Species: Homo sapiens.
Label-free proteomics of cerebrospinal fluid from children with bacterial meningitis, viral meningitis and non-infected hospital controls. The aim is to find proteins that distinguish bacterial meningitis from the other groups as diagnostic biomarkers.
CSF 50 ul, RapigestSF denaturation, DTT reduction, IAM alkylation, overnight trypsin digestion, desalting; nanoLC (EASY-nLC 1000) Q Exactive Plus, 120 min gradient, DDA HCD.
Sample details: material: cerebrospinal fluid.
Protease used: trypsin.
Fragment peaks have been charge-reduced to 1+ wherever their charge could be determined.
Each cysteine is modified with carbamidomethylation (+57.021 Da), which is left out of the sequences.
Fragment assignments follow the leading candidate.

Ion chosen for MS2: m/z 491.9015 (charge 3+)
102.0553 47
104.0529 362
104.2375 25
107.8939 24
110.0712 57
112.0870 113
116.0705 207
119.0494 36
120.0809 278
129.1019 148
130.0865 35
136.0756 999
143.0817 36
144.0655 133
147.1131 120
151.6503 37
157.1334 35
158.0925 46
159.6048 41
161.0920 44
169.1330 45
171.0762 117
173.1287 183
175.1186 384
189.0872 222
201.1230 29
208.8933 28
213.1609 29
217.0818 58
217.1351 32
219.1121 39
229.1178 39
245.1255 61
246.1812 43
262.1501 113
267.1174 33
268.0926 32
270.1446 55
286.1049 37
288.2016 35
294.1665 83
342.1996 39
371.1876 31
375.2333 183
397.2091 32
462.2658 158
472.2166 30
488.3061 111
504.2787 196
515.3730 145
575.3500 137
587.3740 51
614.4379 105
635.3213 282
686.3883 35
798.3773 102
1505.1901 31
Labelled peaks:
m/z 175.1186: y1 +R
m/z 262.1501: y2 +S
m/z 375.2333: y3 +L
m/z 504.2787: y4 +E
m/z 635.3213: y5 +M
m/z 798.3773: y6 +Y
m/z 217.0818: b2 +DT
m/z 158.0925: y1-NH3
m/z 245.1255: y2-NH3
m/z 286.1049: b3-H2O
m/z 189.0872: a2
m/z 173.1287: int. SI-CO
m/z 201.1230: int. SI
m/z 102.0553: E immonium
m/z 104.0529: M immonium
m/z 112.0870: R-NH3 immonium
m/z 136.0756: Y immonium
Peptide candidates:
* DTSISTAYMELSR - high, 99%
Monoisotopic mass: 1472.6817 Da; Matched intensity: 55%; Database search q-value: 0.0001; Protein: Immunoglobulin heavy variable 1-2 (IGHV1-2, P23083); Residues: 92-104; Organism: Homo sapiens